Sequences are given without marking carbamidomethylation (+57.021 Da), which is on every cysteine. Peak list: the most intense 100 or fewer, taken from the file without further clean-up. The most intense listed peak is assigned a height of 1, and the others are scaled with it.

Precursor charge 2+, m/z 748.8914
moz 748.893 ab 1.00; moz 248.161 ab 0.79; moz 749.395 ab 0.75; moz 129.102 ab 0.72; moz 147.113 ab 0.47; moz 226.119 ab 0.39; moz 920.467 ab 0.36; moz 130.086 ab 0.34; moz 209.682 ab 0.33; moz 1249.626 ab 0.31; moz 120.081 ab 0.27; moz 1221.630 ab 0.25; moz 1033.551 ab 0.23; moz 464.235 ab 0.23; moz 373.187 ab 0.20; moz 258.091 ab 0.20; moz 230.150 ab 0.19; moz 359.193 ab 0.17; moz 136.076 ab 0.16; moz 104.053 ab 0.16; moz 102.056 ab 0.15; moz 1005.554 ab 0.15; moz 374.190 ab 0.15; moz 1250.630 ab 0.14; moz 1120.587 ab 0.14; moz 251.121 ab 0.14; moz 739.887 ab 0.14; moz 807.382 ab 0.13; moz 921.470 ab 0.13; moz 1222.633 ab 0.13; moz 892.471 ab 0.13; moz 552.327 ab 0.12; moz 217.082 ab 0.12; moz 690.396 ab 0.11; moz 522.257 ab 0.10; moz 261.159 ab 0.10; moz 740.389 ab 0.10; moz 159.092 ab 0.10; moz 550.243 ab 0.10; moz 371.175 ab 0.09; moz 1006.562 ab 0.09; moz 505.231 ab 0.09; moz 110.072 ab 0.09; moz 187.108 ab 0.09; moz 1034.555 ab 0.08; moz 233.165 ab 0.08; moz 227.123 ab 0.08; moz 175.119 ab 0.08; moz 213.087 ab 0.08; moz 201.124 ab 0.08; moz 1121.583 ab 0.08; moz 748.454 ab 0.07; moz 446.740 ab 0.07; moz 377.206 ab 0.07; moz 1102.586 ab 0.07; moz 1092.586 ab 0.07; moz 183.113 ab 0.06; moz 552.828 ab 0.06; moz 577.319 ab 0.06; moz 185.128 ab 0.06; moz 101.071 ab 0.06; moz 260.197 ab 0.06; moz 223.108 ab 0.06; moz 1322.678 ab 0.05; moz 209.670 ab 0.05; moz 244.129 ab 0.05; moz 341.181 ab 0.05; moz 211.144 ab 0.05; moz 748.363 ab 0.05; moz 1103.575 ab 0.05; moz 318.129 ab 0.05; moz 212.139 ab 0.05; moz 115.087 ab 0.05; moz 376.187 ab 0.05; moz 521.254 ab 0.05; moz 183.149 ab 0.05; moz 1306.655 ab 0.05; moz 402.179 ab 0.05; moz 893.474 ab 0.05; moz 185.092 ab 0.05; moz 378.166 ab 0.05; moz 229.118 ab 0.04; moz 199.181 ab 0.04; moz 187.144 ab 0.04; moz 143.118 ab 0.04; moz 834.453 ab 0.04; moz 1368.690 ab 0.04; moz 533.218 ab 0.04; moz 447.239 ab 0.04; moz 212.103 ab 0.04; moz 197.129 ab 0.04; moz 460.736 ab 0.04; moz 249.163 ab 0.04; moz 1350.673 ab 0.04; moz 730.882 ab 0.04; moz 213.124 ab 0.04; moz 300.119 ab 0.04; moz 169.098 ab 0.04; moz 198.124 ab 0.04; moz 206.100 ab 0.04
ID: MFDRLSGLLSETK, probability 99%
PTMs: none
Chemical formula: C65H109N17O21S
Theoretical neutral mass: 1495.7705 Da
Mass error: -1.5 ppm
Share of listed intensity explained: 68%
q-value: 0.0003
Observed mass: 1495.768 Da
Order taken from the database: M1-D3, S6-G7
Marked peaks:
102.06	immonium E
104.05	immonium M
120.08	immonium F
129.10	y1-H2O
130.09	y1-NH3
147.11	y1
183.11	LS-H2O internal
201.12	LS internal
217.08	SE internal
230.15	y2-H2O
248.16	y2
249.16	y2 M+1
251.12	a2
300.12	SET-H2O internal
318.13	SET internal
359.19	y3-H2O
377.21	y3
460.74	b8^2
464.24	y4
533.22	b4-NH3
550.24	b4
552.33	y10^2
552.83	y10^2 M+1
577.32	y5
739.89	parent-H2O^2
740.39	parent-H2O^2 M+1
748.89	parent^2
749.40	parent^2 M+1
807.38	b7
834.45	y8
892.47	a8
893.47	a8 M+1
920.47	b8
921.47	b8 M+1
1005.55	a9
1006.56	a9 M+1
1033.55	b9
1034.56	b9 M+1
1092.59	a10
1120.59	b10
1121.58	b10 M+1
1221.63	a11
1222.63	a11 M+1
1249.63	b11
1250.63	b11 M+1
1322.68	a12
1350.67	b12

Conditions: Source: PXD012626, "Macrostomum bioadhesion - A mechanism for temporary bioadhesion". The sample material stems from Macrostomum lignano. The study identifies the proteins behind temporary adhesion in the flatworm Macrostomum lignano. Adhesive footprints from intact and tail-amputated worms, deglycosylated tail tissue, and lectin PNA pull-downs with blocked-lectin controls were analysed by LC-MS/MS after digestion with different proteases. Experimental condition: strain: DV1. Peptides were produced with trypsin as the protease. MS instrument: Q Exactive | fragmentation: HCD.